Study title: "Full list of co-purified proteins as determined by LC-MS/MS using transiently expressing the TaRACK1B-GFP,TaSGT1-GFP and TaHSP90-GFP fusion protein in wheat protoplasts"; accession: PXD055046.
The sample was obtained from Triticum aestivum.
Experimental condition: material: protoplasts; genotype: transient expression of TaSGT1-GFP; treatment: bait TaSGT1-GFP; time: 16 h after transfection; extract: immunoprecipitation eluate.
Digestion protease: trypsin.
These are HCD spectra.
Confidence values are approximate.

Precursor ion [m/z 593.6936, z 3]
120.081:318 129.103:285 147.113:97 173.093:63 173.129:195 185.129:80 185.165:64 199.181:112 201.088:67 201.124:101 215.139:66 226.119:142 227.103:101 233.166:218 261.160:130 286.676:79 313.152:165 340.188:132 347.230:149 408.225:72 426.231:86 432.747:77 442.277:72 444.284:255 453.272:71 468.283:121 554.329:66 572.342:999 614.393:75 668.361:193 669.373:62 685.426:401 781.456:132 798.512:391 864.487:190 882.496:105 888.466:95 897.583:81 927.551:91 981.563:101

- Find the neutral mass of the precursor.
  A neutral mass of 1778.059 Da follows from (m/z − 1.00728) × 3.

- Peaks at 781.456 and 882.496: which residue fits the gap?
  They sit 101.040 apart, and that matches threonine (T) (residue mass 101.048).

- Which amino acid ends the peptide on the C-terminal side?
  K, that is, lysine.

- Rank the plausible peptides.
  AEKPELLTVILPQSLK
How sure: firm, 99%
Also possible: none found

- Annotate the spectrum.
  {"129.10": "y1-H2O+", "147.11": "y1+", "173.09": "a2+", "173.13": "TV-CO internal", "201.09": "b2+", "201.12": "TV internal", "215.14": "LT internal", "226.12": "PQ internal", "227.10": "PE internal", "286.68": "y5++", "313.15": "PQS internal", "340.19": "PEL internal", "347.23": "y3+", "408.23": "b4-H2O+", "426.23": "b4+", "432.75": "b8-H2O++", "453.27": "PELL internal", "468.28": "KPEL internal", "554.33": "y5-H2O+", "572.34": "y5+", "668.36": "b6+", "685.43": "y6+", "781.46": "b7+", "798.51": "y7+", "864.49": "b8-H2O+", "882.50": "b8+", "897.58": "y8+", "981.56": "b9+"}

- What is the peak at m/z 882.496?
  Peak m/z 882.496 -> b8+: the first 8 residues (AEKPELLT), charge 1+.

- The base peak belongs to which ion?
  Ion: y5+. m/z: 572.342. Corresponds to the last 5 residues (PQSLK), charge 1+.

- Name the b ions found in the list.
  b2, b4, b6, b7, b8 and b9.

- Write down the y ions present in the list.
  y1, y3, y5, y6, y7 and y8.